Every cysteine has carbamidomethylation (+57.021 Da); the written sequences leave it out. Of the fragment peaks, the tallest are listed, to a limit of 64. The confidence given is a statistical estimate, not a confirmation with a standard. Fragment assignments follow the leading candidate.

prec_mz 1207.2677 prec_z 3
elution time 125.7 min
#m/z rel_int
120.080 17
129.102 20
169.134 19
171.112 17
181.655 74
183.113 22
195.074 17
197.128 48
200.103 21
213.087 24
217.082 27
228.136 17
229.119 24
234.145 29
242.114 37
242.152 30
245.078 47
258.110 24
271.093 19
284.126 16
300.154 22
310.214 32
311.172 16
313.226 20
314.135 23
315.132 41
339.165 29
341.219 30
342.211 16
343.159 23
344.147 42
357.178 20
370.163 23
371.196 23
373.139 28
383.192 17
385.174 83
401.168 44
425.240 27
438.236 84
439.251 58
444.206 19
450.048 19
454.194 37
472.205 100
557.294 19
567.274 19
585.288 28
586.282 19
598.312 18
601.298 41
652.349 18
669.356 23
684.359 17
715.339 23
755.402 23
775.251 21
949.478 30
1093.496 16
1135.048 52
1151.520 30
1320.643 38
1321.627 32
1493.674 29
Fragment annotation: 120.080: immonium F, 129.102: y(1)-18, 200.103: internal AAG, 217.082: a(2), 228.136: internal VGA, 234.145: y(2), 242.152: internal GAI, 245.078: b(2), 258.110: internal DAA, 300.154: internal ALD, 310.214: internal PVI, 315.132: internal DAAG, 341.219: internal VGAI, 344.147: b(3), 357.178: internal EVGA, 371.196: internal AALD, 401.168: b(4), 438.236: y(4), 454.194: b(5)-18, 472.205: b(5), 557.294: a(6), 567.274: b(6)-18, 585.288: b(6), 601.298: y(5), 684.359: b(7), 715.339: y(6), 755.402: b(8), 1093.496: y(10)
Best match: DEVGAIVAALDAAGVPVIEVTHGDGLGGSSFNYGFSK (0.90)
Modifications: none
Bonds covered: 12 of 36
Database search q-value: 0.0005
Source protein: 4-hydroxy-2-oxohexanoate aldolase (hsaF, P9WMK5)
Protein positions: 28-64
Species: Mycobacterium tuberculosis
Neutral mass: 3618.781 Da
Stretches of unproven order: D1-E2, A9-G27, G28-F31, G34-F35, S36-K37

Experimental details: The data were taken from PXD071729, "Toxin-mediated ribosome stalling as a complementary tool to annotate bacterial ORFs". The origin of the sample is Mycobacterium tuberculosis H37Rv. Protease for the digest: trypsin. The experiment used Orbitrap Eclipse as its mass spectrometer.